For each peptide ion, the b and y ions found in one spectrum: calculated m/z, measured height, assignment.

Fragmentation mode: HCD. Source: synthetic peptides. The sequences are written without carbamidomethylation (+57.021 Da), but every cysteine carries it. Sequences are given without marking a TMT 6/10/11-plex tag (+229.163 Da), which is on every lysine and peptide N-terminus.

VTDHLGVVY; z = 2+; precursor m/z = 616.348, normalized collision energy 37
[
182.081 3 y1+
281.150 4 y2+
329.239 3 b1+
341.690 79 b4++
398.232 21 b5++
426.742 100 b6++
430.286 2 b2+
476.277 11 b7++
545.313 76 b3+
682.372 52 b4+
795.456 4 b5+
852.478 8 b6+
951.546 1 b7+
]

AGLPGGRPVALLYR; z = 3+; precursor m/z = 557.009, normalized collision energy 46
[
175.119 78 y1+
301.207 21 b1+
338.182 11 y2+
358.229 80 b2+
419.758 14 b7++
451.266 10 y3+
468.285 3 b8++
471.313 100 b3+
517.819 8 b9++
553.338 31 b10++
564.350 11 y4+
568.366 2 b4+
599.856 8 y11++
609.880 11 b11++
625.387 9 b5+
635.388 31 y5+
656.398 2 y12++
666.422 2 b12++
682.409 9 b6+
684.909 3 y13++
734.456 16 y6+
747.953 2 b13++
831.509 51 y7+
1034.631 5 b9+
1105.668 2 b10+
1198.705 1 y11+
1311.790 2 y12+
]

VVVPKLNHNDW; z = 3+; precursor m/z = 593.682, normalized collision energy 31
[
205.097 6 y1+
320.124 3 y2+
329.239 6 b1+
428.307 6 b2+
434.167 6 y3+
491.347 35 b5++
527.375 10 b3+
547.889 31 b6++
571.226 12 y4+
604.910 100 b7++
626.835 7 y8++
673.440 49 b8++
787.975 6 b10++
]

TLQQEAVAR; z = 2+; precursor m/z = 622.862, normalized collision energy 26
[
175.119 100 y1+
246.156 12 y2+
331.218 47 b1+
345.224 7 y3+
416.262 96 y4+
444.302 30 b2+
545.304 8 y5+
572.361 27 b3+
673.363 18 y6+
801.421 27 y7+
829.462 64 b5+
900.499 36 b6+
914.505 36 y8+
999.567 38 b7+
1070.604 48 b8+
]

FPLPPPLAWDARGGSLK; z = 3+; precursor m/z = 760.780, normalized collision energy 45
[
376.276 40 y1+
377.239 100 b1+
459.290 42 y7++
474.291 34 b2+
489.360 15 y2+
516.804 2 y8++
576.392 7 y3+
587.375 67 b3+
609.843 2 y9++
633.413 8 y4+
645.362 5 y10++
684.428 1 b4+
690.435 31 y5+
701.904 5 y11++
750.430 25 y12++
798.957 46 y13++
846.536 2 y6+
847.483 19 y14++
917.573 38 y7+
1032.600 4 y8+
1218.679 5 y9+
1289.716 6 y10+
1402.800 3 y11+
1499.853 16 y12+
1596.906 12 y13+
1693.959 7 y14+
]

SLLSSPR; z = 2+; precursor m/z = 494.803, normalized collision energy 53
[
175.119 55 y1+
272.172 27 y2+
317.202 100 b1+
359.204 8 y3+
430.286 97 b2+
446.236 10 y4+
543.370 40 b3+
559.320 8 y5+
630.402 15 b4+
672.404 2 y6+
717.434 1 b5+
]

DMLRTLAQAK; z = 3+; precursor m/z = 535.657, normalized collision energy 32
[
288.189 3 y3++
323.708 4 y4++
345.197 38 b1+
373.215 39 b4++
376.276 57 y1+
423.739 14 b5++
447.313 100 y2+
476.238 19 b2+
480.281 9 b6++
515.799 8 b7++
565.366 8 y8++
575.371 67 y3+
579.829 17 b8++
589.322 17 b3+
615.347 12 b9++
630.887 76 y9++
646.409 70 y4+
759.493 20 y5+
860.540 18 y6+
1158.650 3 b8+
]